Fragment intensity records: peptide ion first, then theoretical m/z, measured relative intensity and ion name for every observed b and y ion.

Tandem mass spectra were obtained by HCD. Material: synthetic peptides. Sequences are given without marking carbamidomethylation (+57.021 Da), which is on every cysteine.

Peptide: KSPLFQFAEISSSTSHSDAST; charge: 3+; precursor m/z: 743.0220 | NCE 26
120.066 : 62% <y1>
207.098 : 36% <y2>
216.134 : 12% <b2>
351.203 : 9% <b6²⁺>
426.271 : 8% <b4>
460.255 : 16% <b8²⁺>
524.777 : 31% <b9²⁺>
573.340 : 13% <b5>
581.319 : 18% <b10²⁺>
624.835 : 24% <b11²⁺>
701.398 : 19% <b6>
704.285 : 13% <y7>
805.332 : 10% <y8>
848.466 : 19% <b7>
892.364 : 17% <y9>
919.504 : 24% <b8>
975.466 : 36% <b18²⁺>
979.396 : 29% <y10>
1010.984 : 100% <b19²⁺>
1048.546 : 89% <b9>
1054.500 : 48% <b20²⁺>
1066.428 : 38% <y11>
1161.630 : 17% <b10>

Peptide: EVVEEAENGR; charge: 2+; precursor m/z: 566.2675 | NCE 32
175.119 : 4% <y1>
229.118 : 67% <b2>
232.140 : 6% <y2>
273.635 : 1% <y5²⁺>
328.187 : 6% <b3>
346.183 : 14% <y3>
402.678 : 1% <y7²⁺>
452.212 : 2% <y8²⁺>
457.229 : 3% <b4>
475.226 : 20% <y4>
546.263 : 54% <y5>
657.309 : 9% <b6>
675.306 : 77% <y6>
786.352 : 16% <b7>
804.348 : 100% <y7>
903.417 : 89% <y8>
1002.485 : 3% <y9>

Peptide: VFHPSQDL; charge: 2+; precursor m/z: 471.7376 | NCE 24
132.102 : 62% <y1>
247.129 : 60% <y2>
284.648 : 1% <b5²⁺>
348.677 : 6% <b6²⁺>
375.187 : 2% <y3>
384.203 : 56% <b3>
406.190 : 83% <b7²⁺>
462.219 : 1% <y4>
481.256 : 1% <b4>
559.272 : 19% <y5>
568.288 : 9% <b5>
696.346 : 48% <b6>
811.373 : 100% <b7>
843.400 : 7% <y7>

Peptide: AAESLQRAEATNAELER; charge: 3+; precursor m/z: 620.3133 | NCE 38
143.081 : 63% <b2>
175.119 : 59% <y1>
272.124 : 9% <b3>
304.162 : 10% <y2>
359.156 : 4% <b4>
378.704 : 1% <b7²⁺>
417.246 : 39% <y3>
472.240 : 1% <b5>
546.288 : 25% <y4>
600.299 : 3% <b6>
617.325 : 31% <y5>
621.807 : 8% <b12²⁺>
630.321 : 12% <y11²⁺>
694.350 : 29% <y12²⁺>
731.368 : 34% <y6>
750.892 : 31% <y13²⁺>
756.400 : 10% <b7>
794.408 : 100% <y14²⁺>
827.437 : 3% <b8>
832.416 : 25% <y7>
858.929 : 78% <y15²⁺>
894.448 : 20% <y16²⁺>
903.453 : 31% <y8>
956.480 : 13% <b9>
1027.517 : 5% <b10>
1032.496 : 13% <y9>
1103.533 : 22% <y10>
1128.564 : 1% <b11>
1242.607 : 6% <b12>

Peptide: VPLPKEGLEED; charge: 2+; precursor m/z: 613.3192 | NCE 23
134.045 : 4% <y1>
197.128 : 37% <b2>
263.087 : 8% <y2>
310.213 : 32% <b3>
361.216 : 1% <b7²⁺>
392.130 : 2% <y3>
407.265 : 1% <b4>
417.758 : 1% <b8²⁺>
458.717 : 7% <y8²⁺>
482.279 : 5% <b9²⁺>
505.214 : 1% <y4>
515.259 : 16% <y9²⁺>
535.360 : 1% <b5>
546.800 : 28% <b10²⁺>
562.235 : 1% <y5>
563.785 : 100% <y10²⁺>
664.403 : 1% <b6>
691.278 : 1% <y6>
721.424 : 1% <b7>
819.373 : 2% <y7>
834.508 : 4% <b8>
916.426 : 70% <y8>
963.551 : 10% <b9>
1029.510 : 18% <y9>
1092.594 : 2% <b10>
1126.563 : 7% <y10>

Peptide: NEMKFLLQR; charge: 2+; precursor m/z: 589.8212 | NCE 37
175.119 : 25% <y1>
244.093 : 55% <b2>
303.178 : 10% <y2>
375.133 : 9% <b3>
402.758 : 8% <y6²⁺>
416.262 : 22% <y3>
468.278 : 3% <y7²⁺>
529.346 : 41% <y4>
532.800 : 1% <y8²⁺>
650.297 : 4% <b5>
676.414 : 100% <y5>
804.509 : 52% <y6>
935.549 : 32% <y7>
1064.592 : 2% <y8>

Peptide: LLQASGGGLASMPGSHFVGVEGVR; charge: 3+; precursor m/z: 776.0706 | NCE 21
227.175 : 36% <b2>
355.234 : 59% <b3>
426.271 : 32% <b4>
513.303 : 19% <b5>
620.825 : 31% <y12²⁺>
627.346 : 5% <b7>
686.346 : 18% <y13²⁺>
729.862 : 31% <y14²⁺>
765.380 : 46% <y15²⁺>
821.922 : 15% <y16²⁺>
878.944 : 27% <y18²⁺>
907.454 : 75% <y19²⁺>
950.970 : 98% <y20²⁺>
986.489 : 100% <y21²⁺>
1050.518 : 33% <y22²⁺>
1240.635 : 14% <b14>
1240.643 : 14% <y12>

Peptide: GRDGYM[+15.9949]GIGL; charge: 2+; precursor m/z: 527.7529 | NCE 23
132.102 : 16% <y1>
189.123 : 73% <y2>
214.130 : 2% <b2>
302.207 : 4% <y3>
348.642 : 3% <b6²⁺>
359.229 : 5% <y4>
377.153 : 14% <b7²⁺>
433.695 : 37% <b8²⁺>
462.206 : 13% <b9²⁺>
506.264 : 3% <y5>
549.242 : 6% <b5>
696.277 : 21% <b6>
753.298 : 46% <b7>
866.383 : 100% <b8>
923.404 : 24% <b9>

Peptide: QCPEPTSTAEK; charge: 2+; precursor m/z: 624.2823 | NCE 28
147.113 : 4% <y1>
276.155 : 2% <y2>
289.096 : 43% <b2>
347.193 : 1% <y3>
367.190 : 3% <y7²⁺>
386.149 : 1% <b3>
448.240 : 2% <y4>
480.238 : 49% <y9²⁺>
515.192 : 1% <b4>
535.272 : 3% <y5>
560.253 : 9% <y10²⁺>
636.320 : 2% <y6>
733.373 : 53% <y7>
862.415 : 4% <y8>
901.372 : 1% <b8>
959.468 : 100% <y9>
1101.452 : 1% <b10>
1119.499 : 1% <y10>

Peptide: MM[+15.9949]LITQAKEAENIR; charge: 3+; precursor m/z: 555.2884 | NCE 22
175.119 : 1% <y1>
279.083 : 21% <b2>
392.167 : 8% <b3>
430.235 : 2% <y7²⁺>
505.251 : 3% <b4>
531.289 : 1% <y4>
531.770 : 1% <b9²⁺>
580.307 : 20% <y10²⁺>
602.326 : 2% <y5>
636.849 : 26% <y11²⁺>
693.391 : 100% <y12²⁺>
731.368 : 5% <y6>
766.909 : 31% <y13²⁺>
805.395 : 1% <b7>

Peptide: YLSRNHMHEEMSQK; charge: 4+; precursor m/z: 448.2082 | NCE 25
147.113 : 5% <y1>
275.171 : 1% <y2>
277.155 : 4% <b2>
347.168 : 1% <b8³⁺>
362.203 : 7% <y3>
390.182 : 1% <b9³⁺>
433.196 : 8% <b10³⁺>
444.698 : 6% <y7²⁺>
476.215 : 1% <y11³⁺>
493.244 : 8% <y4>
505.226 : 100% <y12³⁺>
505.887 : 38% <b12³⁺>
510.218 : 3% <y8²⁺>
520.248 : 6% <b8²⁺>
542.921 : 81% <y13³⁺>
584.769 : 3% <b9²⁺>
622.286 : 5% <y5>
635.769 : 1% <y10²⁺>
649.291 : 9% <b10²⁺>
714.811 : 3% <b11²⁺>
751.329 : 5% <y6>
758.327 : 3% <b12²⁺>
888.388 : 2% <y7>
902.430 : 2% <b7>